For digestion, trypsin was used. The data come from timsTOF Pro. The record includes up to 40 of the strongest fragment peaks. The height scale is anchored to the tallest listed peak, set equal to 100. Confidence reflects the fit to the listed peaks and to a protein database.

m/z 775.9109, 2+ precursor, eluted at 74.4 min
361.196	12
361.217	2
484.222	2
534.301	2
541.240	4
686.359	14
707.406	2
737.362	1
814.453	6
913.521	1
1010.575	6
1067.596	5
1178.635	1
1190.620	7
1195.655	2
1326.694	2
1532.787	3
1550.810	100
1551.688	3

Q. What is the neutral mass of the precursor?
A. With 1.00728 as the proton mass, (m/z − 1.00728) × 2 = 1549.807 Da.

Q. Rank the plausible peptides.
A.
1. [Gln->pyro-Glu]-QLMQGPVKPLDWR, high, 99%

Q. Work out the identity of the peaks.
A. parent at 1550.810 | y5 at 686.359 | y2 at 361.196 | b11 at 1190.620 | y6 at 814.453 | y8 at 1010.575 | y9 at 1067.596 | b5 at 541.240 | y11 at 1326.694 | y10 at 1195.655 | b4 at 484.222 | y9(2+) at 534.301 | y10-NH3 at 1178.635 | b7 at 737.362 | y7 at 913.521